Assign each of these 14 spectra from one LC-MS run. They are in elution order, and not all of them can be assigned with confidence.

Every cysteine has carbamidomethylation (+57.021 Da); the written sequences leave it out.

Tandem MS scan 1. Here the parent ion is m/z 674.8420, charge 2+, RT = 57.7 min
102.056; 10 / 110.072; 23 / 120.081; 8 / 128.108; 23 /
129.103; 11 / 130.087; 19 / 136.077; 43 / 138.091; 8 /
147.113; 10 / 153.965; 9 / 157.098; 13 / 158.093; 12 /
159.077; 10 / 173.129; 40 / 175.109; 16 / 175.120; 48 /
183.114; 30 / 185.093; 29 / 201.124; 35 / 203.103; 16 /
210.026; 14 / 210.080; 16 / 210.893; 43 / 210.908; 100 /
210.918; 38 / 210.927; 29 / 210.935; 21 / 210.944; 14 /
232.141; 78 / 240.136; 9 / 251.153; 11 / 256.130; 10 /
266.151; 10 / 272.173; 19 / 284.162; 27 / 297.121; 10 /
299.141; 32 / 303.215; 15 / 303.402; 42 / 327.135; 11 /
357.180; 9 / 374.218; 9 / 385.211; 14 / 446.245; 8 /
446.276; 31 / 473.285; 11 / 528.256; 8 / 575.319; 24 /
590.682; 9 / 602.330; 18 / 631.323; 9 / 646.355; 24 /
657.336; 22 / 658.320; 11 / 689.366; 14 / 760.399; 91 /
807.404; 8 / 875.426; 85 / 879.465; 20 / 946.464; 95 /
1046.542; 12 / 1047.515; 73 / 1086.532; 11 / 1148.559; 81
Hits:
* VTTTADNAETGLR (confident)
Fragment matches: 102.056 (immonium E), 158.093 (y1-NH3), 159.077 (internal-TG), 173.129 (a2), 175.109 (internal-TT-CO), 175.120 (y1), 183.114 (b2-H2O), 185.093 (internal-TT-H2O), 201.124 (b2), 203.103 (internal-TT), 284.162 (b3-H2O), 385.211 (b4-H2O), 446.276 (y4), 575.319 (y5), 646.355 (y6), 760.399 (y7), 875.426 (y8), 946.464 (y9), 1047.515 (y10), 1148.559 (y11)

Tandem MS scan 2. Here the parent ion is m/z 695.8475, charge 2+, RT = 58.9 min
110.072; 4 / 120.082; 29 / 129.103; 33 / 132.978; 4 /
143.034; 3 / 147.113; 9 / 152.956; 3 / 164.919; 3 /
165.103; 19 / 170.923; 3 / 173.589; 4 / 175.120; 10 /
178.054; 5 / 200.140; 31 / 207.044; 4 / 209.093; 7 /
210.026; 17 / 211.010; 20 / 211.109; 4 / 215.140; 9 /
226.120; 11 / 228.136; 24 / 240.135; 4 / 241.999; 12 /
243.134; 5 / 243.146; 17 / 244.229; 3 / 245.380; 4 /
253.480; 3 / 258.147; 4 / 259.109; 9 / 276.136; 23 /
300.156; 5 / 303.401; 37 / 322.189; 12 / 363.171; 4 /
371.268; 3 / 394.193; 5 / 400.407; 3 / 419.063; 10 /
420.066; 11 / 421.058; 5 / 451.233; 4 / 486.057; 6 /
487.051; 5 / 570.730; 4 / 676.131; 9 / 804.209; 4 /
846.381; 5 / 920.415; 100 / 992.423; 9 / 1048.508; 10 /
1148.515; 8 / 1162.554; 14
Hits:
* NLNKPENEEFR picked at isotope +1 (confident)
Fragment matches: 120.082 (immonium F), 175.120 (y1), 200.140 (a2), 211.109 (b2-NH3), 228.136 (b2), 322.189 (y2), 451.233 (y3), 920.415 (y7), 1048.508 (y8), 1162.554 (y9)

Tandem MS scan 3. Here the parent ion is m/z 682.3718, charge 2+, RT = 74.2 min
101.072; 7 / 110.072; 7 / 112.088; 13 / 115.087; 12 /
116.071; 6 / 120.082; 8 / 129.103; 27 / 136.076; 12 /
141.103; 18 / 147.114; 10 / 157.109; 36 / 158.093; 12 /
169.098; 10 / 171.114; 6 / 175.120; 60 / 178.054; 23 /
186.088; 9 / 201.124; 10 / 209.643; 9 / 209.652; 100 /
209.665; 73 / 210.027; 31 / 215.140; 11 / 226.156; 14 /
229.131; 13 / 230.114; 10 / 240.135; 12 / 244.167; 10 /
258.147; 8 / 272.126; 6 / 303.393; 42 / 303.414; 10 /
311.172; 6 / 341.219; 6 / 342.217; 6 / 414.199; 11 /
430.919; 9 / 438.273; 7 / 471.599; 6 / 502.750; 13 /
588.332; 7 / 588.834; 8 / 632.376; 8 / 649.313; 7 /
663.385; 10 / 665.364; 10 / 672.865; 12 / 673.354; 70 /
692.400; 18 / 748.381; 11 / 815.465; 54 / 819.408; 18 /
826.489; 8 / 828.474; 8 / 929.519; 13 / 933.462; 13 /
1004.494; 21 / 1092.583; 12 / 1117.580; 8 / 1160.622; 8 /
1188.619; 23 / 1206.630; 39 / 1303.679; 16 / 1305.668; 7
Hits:
* RNYTNVANALAR picked at isotope +1 (confident)
Fragment matches: 112.088 (immonium R-NH3), 136.076 (immonium Y), 157.109 (y1-H2O), 158.093 (y1-NH3), 175.120 (y1), 229.131 (y2-NH3), 342.217 (y3-NH3), 502.750 (b9++), 649.313 (b5), 672.865 (p-H2O++), 673.354 (p-NH3++), 748.381 (b6), 819.408 (b7), 828.474 (y8), 929.519 (y9), 933.462 (b8), 1004.494 (b9), 1092.583 (y10), 1117.580 (b10), 1160.622 (a11), 1188.619 (b11), 1206.630 (y11)

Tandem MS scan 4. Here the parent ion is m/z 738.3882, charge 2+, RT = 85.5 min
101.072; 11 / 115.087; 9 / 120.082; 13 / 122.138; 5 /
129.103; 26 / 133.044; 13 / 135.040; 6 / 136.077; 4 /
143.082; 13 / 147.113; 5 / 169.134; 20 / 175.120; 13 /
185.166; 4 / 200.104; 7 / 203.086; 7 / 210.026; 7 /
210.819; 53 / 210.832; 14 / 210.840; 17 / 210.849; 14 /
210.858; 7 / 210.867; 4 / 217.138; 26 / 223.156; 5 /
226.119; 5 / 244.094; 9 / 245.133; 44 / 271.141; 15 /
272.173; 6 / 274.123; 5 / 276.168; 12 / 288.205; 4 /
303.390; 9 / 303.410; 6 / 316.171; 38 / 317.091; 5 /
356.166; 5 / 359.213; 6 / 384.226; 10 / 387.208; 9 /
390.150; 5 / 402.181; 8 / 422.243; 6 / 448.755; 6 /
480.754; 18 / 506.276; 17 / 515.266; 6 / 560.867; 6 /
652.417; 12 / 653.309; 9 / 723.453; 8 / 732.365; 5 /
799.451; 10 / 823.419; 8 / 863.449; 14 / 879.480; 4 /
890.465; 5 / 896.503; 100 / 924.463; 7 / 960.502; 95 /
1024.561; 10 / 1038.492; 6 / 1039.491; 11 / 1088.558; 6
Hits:
* LMAAQPPIM(+15.99)PAYR picked at isotope +1 (confident)
Fragment matches: 101.072 (immonium Q), 136.077 (immonium Y), 175.120 (y1), 217.138 (a2), 245.133 (b2), 271.141 (internal-AAQ), 274.123 (internal-MAA), 316.171 (b3), 359.213 (a4), 387.208 (b4), 402.181 (internal-MAAQ), 448.755 (y8-CH4SO++), 480.754 (y8++), 506.276 (y4), 515.266 (b5), 653.309 (y5), 799.451 (y7-CH4SO), 863.449 (y7), 896.503 (y8-CH4SO), 960.502 (y8), 1024.561 (y9-CH4SO), 1088.558 (y9)

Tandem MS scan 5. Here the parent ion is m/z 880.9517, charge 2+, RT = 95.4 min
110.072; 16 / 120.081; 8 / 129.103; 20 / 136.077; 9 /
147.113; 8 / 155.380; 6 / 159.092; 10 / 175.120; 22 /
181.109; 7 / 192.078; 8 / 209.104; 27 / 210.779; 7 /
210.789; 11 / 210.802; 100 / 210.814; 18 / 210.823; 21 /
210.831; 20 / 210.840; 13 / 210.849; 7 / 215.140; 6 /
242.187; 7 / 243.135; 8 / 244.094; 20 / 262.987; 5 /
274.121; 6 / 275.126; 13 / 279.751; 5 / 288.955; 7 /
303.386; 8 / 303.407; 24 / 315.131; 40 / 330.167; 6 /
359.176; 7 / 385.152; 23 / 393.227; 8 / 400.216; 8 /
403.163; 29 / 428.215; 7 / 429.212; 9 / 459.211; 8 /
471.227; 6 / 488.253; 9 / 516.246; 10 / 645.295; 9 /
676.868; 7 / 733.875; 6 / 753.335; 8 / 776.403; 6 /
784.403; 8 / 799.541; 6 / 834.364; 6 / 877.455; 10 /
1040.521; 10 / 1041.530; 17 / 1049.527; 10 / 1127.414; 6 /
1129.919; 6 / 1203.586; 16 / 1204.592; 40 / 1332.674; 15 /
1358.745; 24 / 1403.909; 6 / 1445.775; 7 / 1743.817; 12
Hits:
* DQALKYYTQMQTIR picked at isotope +2 (confident)
Fragment matches: 136.077 (immonium Y), 175.120 (y1), 244.094 (b2), 315.131 (b3), 428.215 (b4), 776.403 (y6), 877.455 (y7), 1040.521 (y8), 1041.530 (y8 iso1), 1203.586 (y9), 1204.592 (y9 iso1)

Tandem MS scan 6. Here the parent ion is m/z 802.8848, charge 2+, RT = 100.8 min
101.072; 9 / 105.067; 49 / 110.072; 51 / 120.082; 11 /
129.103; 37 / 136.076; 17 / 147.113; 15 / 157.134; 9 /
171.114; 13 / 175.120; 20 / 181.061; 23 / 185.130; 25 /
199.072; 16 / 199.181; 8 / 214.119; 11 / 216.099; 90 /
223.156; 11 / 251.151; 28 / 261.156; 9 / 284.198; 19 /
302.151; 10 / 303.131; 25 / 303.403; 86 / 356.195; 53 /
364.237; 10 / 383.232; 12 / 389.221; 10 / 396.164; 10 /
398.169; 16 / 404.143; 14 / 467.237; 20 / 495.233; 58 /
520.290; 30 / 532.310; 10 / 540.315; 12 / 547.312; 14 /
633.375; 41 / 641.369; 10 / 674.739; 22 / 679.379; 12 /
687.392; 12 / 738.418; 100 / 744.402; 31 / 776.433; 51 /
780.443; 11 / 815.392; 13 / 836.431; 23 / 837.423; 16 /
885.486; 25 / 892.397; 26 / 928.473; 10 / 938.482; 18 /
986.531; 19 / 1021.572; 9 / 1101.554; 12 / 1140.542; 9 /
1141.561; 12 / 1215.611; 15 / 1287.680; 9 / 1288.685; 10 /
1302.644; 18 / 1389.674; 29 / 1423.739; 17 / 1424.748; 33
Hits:
* SQSSNDTFPTAIHIS (confident)
Fragment matches: 101.072 (immonium Q), 110.072 (immonium H), 120.082 (immonium F), 199.072 (b2-NH3), 216.099 (b2), 303.131 (b3), 356.195 (y3), 364.237 (internal-IHI), 383.232 (internal-PTAI), 404.143 (internal-SSND), 520.290 (internal-PTAIH), 540.315 (y5), 633.375 (internal-PTAIHI), 641.369 (y6), 738.418 (y7), 885.486 (y8), 986.531 (y9), 1101.554 (y10), 1215.611 (y11), 1302.644 (y12), 1389.674 (y13)

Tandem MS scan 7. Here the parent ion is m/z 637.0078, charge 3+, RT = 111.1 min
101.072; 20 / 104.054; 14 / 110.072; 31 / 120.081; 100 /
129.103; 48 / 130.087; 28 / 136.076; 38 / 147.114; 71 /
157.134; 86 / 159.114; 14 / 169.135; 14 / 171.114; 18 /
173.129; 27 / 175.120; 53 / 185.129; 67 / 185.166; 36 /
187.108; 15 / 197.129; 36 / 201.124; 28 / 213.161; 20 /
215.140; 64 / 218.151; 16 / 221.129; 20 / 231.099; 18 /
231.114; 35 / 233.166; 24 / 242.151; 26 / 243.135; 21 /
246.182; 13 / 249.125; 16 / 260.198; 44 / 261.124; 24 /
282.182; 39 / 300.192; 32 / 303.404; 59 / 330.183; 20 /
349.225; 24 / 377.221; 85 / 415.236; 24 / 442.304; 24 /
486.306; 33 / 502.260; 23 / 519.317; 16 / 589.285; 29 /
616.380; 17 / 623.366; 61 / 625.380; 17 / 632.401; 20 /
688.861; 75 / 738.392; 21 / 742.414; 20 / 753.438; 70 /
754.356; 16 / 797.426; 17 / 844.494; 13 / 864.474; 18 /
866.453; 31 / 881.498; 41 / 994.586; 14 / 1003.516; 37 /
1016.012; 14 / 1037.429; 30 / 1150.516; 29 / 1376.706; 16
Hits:
* ALFTVPYLHQDHPTLR picked at isotope +1 (probable)
Fragment matches: 101.072 (immonium Q), 110.072 (immonium H), 120.081 (immonium F), 136.076 (immonium Y), 157.134 (a2), 175.120 (y1), 185.129 (b2), 415.236 (b4-H2O), 486.306 (y4), 502.260 (y8++), 623.366 (y5), 688.861 (y11++), 738.392 (y6), 754.356 (internal-PYLHQD), 866.453 (y7), 1003.516 (y8), 1376.706 (y11)

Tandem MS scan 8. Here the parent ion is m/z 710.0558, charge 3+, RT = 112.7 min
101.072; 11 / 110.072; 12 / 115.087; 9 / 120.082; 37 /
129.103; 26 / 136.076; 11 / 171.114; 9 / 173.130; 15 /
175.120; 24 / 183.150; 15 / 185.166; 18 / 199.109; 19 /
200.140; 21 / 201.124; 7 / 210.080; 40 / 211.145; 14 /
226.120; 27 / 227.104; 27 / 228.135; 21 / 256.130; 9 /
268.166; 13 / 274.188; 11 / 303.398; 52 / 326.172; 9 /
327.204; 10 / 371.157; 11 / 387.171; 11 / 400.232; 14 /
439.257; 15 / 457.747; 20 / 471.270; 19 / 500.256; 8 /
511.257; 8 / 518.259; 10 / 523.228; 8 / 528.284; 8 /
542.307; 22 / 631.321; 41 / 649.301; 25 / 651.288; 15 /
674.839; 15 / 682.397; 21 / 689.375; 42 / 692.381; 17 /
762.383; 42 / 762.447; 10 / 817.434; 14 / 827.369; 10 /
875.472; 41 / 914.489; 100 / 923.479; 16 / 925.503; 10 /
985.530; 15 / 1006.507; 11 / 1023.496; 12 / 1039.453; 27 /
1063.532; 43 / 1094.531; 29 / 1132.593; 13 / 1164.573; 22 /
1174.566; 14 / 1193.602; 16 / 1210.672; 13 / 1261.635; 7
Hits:
* QKLNLPETAFAPQFAAGPAR picked at isotope +1 (probable)
* QKLN(+0.98)LPETAFAPQFAAGPAR (unlikely)
Deamidation and a 13C precursor both add about 1 Da.
Fragment matches, assuming the first: 101.072 (a1), 120.082 (immonium F), 175.120 (y1), 226.120 (internal-AGP), 400.232 (y4), 457.747 (y9++), 471.270 (y5), 542.307 (y6), 689.375 (y7), 817.434 (y8), 914.489 (y9), 985.530 (y10), 1132.593 (y11)

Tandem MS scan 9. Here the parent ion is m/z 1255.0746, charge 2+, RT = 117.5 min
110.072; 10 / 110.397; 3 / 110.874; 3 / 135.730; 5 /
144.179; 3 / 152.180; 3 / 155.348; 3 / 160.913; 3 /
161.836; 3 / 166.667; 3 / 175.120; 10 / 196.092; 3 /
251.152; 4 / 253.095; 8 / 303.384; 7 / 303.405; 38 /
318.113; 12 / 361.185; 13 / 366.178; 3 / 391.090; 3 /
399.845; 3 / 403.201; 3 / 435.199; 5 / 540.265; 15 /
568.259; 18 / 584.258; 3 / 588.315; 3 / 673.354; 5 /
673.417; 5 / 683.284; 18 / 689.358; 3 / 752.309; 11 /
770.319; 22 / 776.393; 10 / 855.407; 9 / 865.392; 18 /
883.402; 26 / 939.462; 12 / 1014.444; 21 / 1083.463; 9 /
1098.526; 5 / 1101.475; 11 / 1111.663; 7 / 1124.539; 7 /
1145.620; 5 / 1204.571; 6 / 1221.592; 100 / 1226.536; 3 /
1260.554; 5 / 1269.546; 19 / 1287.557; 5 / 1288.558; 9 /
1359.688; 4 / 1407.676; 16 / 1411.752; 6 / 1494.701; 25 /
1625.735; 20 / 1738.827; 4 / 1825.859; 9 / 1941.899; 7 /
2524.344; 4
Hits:
* MADLHDSIMSWPGQYSTQVGER picked at isotope +1 (confident)
Fragment matches: 110.072 (immonium H), 175.120 (y1), 251.152 (internal-LH), 253.095 (internal-HD), 318.113 (b3), 361.185 (y3), 366.178 (internal-DLH), 540.265 (a5), 568.259 (b5), 588.315 (y5), 683.284 (b6), 689.358 (y6), 752.309 (b7-H2O), 770.319 (b7), 776.393 (y7), 855.407 (a8), 865.392 (b8-H2O), 883.402 (b8), 939.462 (y8), 1014.444 (b9), 1083.463 (b10-H2O), 1101.475 (b10), 1124.539 (y10), 1204.571 (y11-NH3), 1221.592 (y11), 1269.546 (b11-H2O), 1287.557 (b11), 1288.558 (b11 iso1), 1407.676 (y12), 1494.701 (y13), 1625.735 (y14), 1738.827 (y15), 1825.859 (y16)

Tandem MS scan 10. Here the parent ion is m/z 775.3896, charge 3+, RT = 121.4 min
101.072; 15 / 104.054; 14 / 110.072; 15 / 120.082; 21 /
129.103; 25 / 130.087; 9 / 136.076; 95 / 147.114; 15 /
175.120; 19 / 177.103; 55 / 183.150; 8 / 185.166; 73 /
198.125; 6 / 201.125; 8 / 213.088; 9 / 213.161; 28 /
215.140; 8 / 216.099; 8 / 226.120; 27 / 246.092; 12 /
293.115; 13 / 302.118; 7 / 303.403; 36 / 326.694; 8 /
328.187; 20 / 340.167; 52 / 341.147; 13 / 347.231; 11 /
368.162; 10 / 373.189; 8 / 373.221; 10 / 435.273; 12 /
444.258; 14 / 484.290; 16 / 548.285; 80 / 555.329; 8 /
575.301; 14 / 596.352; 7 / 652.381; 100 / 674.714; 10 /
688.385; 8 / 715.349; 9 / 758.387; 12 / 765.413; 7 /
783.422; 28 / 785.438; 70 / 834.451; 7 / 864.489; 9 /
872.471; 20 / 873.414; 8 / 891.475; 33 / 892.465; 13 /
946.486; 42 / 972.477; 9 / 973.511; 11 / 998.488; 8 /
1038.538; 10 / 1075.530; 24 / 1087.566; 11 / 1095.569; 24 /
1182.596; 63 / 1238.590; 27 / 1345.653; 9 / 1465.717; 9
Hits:
* LVDPQFGTGGLYEYMPAHSIK picked at isotope +1 (confident)
Fragment matches: 101.072 (immonium Q), 104.054 (immonium M), 110.072 (immonium H), 120.082 (immonium F), 129.103 (y1-H2O), 130.087 (y1-NH3), 136.076 (immonium Y), 147.114 (y1), 185.166 (a2), 198.125 (internal-PQ-CO), 201.125 (internal-SI), 213.088 (internal-DP), 213.161 (b2), 216.099 (internal-GTG), 226.120 (internal-PQ), 293.115 (internal-YE), 326.694 (y6++), 328.187 (b3), 341.147 (internal-DPQ), 347.231 (y3), 373.189 (internal-PQF), 484.290 (y4), 555.329 (y5), 652.381 (y6), 765.413 (y7-H2O), 783.422 (y7), 946.486 (y8), 972.477 (b10), 998.488 (y18++), 1075.530 (y9), 1238.590 (y10), 1465.717 (y13)

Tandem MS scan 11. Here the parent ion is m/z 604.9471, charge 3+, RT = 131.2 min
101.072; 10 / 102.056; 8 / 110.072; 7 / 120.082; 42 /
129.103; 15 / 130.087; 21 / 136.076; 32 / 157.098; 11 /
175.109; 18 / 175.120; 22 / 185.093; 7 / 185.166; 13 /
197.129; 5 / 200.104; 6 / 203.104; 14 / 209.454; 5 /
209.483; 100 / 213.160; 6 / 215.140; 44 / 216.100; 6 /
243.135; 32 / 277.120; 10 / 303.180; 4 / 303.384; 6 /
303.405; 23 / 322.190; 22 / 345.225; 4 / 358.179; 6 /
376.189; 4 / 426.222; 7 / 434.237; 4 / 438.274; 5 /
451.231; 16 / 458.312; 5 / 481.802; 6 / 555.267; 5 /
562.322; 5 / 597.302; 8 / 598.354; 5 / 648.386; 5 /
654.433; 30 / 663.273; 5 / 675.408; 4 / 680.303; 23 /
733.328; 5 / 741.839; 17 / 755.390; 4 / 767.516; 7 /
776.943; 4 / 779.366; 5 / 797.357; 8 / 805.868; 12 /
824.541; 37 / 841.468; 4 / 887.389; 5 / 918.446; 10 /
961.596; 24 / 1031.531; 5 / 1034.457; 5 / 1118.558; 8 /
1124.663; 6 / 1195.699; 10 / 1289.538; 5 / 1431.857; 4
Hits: unassigned

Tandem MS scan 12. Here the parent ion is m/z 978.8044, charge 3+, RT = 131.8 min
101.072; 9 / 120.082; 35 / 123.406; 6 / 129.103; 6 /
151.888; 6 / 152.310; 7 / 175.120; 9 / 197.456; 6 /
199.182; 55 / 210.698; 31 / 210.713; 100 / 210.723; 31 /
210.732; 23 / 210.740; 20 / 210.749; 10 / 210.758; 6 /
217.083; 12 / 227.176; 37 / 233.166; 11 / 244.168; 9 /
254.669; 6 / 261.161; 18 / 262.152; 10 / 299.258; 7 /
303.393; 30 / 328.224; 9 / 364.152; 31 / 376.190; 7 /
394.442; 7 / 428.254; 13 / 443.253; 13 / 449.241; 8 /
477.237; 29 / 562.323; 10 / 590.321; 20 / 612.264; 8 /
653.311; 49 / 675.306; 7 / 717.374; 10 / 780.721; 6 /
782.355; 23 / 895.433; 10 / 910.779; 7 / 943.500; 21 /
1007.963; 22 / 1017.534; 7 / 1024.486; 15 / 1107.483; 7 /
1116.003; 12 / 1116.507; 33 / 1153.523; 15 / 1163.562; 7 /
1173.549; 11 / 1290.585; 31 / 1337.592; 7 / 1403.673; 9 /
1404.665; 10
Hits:
* IITDFISEPEEQQLHEEIEPYMSR picked at isotope +1 (confident)
Fragment matches: 101.072 (immonium Q), 120.082 (immonium F), 175.120 (y1), 199.182 (a2), 227.176 (b2), 262.152 (y2), 328.224 (b3), 364.152 (internal-TDF), 376.190 (internal-DFI), 443.253 (b4), 477.237 (internal-ITDF), 562.323 (a5), 590.321 (b5), 612.264 (internal-PEEQQ), 653.311 (y5), 782.355 (y6), 895.433 (y7), 1007.963 (y16++), 1024.486 (y8), 1107.483 (y18-NH3++), 1116.003 (y18++), 1116.507 (y18++ iso1), 1153.523 (y9), 1290.585 (y10), 1403.673 (y11), 1404.665 (y11 iso1)

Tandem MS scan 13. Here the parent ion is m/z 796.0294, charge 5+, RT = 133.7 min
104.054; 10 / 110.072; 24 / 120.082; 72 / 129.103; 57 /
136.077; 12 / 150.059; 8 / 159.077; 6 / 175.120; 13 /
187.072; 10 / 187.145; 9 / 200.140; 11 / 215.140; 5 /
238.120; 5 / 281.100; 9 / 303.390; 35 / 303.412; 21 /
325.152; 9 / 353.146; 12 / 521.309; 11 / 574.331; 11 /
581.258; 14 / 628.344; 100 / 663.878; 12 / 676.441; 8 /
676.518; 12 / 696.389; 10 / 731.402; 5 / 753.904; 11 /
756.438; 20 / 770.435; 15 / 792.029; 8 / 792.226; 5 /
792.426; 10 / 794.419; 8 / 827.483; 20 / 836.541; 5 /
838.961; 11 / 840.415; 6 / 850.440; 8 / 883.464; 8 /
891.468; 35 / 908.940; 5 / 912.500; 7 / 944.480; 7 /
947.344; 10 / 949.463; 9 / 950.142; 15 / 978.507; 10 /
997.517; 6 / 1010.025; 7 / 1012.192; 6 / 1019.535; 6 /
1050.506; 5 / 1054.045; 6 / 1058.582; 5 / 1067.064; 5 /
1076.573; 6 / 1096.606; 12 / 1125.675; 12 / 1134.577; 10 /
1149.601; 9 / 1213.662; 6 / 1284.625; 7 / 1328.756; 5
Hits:
* TLLRLPAATSTHEDFQPGTLFHNVLGDTIAKPEQVR picked at isotope +3 (probable)
Fragment matches: 110.072 (immonium H), 120.082 (immonium F), 159.077 (internal-GT), 175.120 (y1), 187.145 (a2), 200.140 (internal-AK), 215.140 (b2), 521.309 (y9++), 628.344 (y5), 663.878 (y12++), 696.389 (b13++), 731.402 (y20+++), 753.904 (b14++), 756.438 (y6), 770.435 (y14++), 792.029 (p-NH3^5), 792.226 (p-NH3^5 iso1), 792.426 (p-NH3^5 iso2), 827.483 (y7), 836.541 (b8), 838.961 (y15++), 891.468 (b16++), 912.500 (y16++), 1010.025 (b19-H2O++), 1067.064 (b20-NH3++), 1096.606 (y20++), 1125.675 (b11), 1213.662 (y11)

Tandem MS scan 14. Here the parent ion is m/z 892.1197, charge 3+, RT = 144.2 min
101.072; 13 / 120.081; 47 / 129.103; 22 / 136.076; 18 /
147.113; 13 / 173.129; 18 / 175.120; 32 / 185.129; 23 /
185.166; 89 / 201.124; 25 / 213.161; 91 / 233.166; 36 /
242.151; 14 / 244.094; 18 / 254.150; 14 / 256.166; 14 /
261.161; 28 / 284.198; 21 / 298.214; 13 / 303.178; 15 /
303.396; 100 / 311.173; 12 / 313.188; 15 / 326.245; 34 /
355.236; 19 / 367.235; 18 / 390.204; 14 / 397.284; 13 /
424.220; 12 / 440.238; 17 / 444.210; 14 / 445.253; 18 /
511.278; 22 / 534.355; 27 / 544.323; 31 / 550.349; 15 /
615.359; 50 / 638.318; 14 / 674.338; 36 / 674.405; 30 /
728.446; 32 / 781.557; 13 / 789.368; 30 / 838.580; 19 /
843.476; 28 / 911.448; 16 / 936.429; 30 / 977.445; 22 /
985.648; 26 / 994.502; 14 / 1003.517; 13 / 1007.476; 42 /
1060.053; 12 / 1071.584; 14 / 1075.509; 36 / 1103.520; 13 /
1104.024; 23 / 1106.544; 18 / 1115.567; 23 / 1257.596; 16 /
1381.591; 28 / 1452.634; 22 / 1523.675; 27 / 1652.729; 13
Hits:
* LVLAAGPVGLMQAACDVAFDYAHQR picked at isotope +1 (possible)
* LVLAAGPVGLMQ(+0.98)AACDVAFDYAHQR (unlikely)
Deamidation and a 13C precursor both add about 1 Da.
Fragment matches, assuming the first: 101.072 (immonium Q), 120.081 (immonium F), 136.076 (immonium Y), 175.120 (y1), 185.166 (a2), 213.161 (b2), 254.150 (internal-GPV), 256.166 (internal-LAA), 284.198 (internal-VLA), 303.178 (y2), 311.173 (internal-GPVG), 313.188 (internal-LAAG), 326.245 (b3), 355.236 (internal-VLAA), 367.235 (internal-PVGL), 397.284 (b4), 440.238 (y3), 511.278 (y4), 674.338 (y5), 789.368 (y6), 936.429 (y7), 1007.476 (y8), 1103.520 (y20++), 1104.024 (y20++ iso1), 1106.544 (y9), 1381.591 (y11), 1452.634 (y12), 1523.675 (y13)

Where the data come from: Species of origin: Drosophila melanogaster. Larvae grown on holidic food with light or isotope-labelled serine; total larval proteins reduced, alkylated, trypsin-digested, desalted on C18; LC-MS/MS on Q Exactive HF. Protease for the digest: trypsin. Fragmentation was carried out by HCD.